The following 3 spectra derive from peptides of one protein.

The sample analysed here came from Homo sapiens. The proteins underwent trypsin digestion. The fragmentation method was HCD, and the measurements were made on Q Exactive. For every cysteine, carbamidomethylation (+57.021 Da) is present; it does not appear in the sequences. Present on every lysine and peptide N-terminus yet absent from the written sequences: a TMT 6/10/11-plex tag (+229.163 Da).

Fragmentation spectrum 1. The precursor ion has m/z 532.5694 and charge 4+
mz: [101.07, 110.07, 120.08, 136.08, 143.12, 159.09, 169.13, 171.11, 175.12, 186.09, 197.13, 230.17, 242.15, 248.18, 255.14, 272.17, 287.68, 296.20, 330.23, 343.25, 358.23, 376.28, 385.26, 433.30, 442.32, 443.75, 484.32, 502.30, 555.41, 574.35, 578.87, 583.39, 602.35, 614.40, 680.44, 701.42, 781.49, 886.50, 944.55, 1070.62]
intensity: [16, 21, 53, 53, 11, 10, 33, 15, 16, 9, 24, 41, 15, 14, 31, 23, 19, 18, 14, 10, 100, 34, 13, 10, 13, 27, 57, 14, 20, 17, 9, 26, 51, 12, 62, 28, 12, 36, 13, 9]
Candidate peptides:
1) QPFVQGLALYTPVVLPR 0.99
Ions assigned: 175.12 = y1, 272.17 = y2, 385.26 = y3, 484.32 = y4, 583.39 = y5, 680.44 = y6, 781.49 = y7, 944.55 = y8, 358.23 = b1, 602.35 = b3, 701.42 = b4, 886.50 = b6, 1070.62 = b8, 255.14 = y2-NH3, 330.23 = a1, 574.35 = a3, 143.12 = int. GL-CO, 169.13 = int. PV-CO, 171.11 = int. GL, 186.09 = int. QG, 197.13 = int. PV, 242.15 = int. GLA, 296.20 = int. PVV, 101.07 = immonium Q, 120.08 = immonium F, 136.08 = immonium Y, 230.17 = intact tag

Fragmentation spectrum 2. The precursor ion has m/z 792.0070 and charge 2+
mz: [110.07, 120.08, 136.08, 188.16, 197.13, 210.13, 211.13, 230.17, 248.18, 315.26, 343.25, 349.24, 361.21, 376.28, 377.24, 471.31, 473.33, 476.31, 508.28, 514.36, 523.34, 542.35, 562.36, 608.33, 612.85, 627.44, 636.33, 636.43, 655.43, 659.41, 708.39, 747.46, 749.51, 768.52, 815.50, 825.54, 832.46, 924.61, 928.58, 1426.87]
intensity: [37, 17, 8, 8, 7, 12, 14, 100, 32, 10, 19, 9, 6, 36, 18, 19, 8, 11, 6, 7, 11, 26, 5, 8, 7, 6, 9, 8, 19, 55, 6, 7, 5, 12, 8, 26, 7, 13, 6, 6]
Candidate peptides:
1) LQAILGVPWK 0.99
Ions assigned: 376.28 = y1, 659.41 = y3, 815.50 = y5, 928.58 = y6, 343.25 = b1, 471.31 = b2, 542.35 = b3, 655.43 = b4, 768.52 = b5, 825.54 = b6, 924.61 = b7, 315.26 = a1, 514.36 = a3, 627.44 = a4, 197.13 = int. VP, 230.17 = intact tag

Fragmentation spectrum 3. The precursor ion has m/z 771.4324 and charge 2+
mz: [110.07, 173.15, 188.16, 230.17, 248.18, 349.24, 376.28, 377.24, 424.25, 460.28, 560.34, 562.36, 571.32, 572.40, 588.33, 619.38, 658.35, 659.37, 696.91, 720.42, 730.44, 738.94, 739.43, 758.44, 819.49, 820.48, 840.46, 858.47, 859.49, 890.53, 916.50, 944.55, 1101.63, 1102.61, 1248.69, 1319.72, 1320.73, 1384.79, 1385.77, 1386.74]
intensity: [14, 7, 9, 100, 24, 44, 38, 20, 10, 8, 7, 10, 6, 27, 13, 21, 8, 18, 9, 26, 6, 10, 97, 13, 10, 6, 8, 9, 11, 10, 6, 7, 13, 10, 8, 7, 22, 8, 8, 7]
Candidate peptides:
1) FM[Oxidation]QAVTGWK 0.99
Ions assigned: 376.28 = y1, 562.36 = y2, 619.38 = y3, 720.42 = y4, 819.49 = y5, 890.53 = y6, 377.24 = b1, 1101.63 = y8-CH4SO, 460.28 = b2-CH4SO, 588.33 = b3-CH4SO, 659.37 = b4-CH4SO, 758.44 = b5-CH4SO, 859.49 = b6-CH4SO, 916.50 = b7-CH4SO, 349.24 = a1, 739.43 = precursor-CH4SO++, 230.17 = intact tag
Probable co-eluting peptide: GHFSISIPVK, 2+, precursor 771.98. Ions: 424.25 = b2, 571.32 = b3, 572.40 = y3, 658.35 = b4, 858.47 = b6

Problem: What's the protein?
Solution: Angiotensinogen (AGT, P01019).

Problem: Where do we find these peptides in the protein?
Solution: LQAILGVPWK (149-158), QPFVQGLALYTPVVLPR (212-228), FMQAVTGWK (245-253).

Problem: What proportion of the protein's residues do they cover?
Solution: The peptides cover 36 of the 476 residues, i.e. 8%.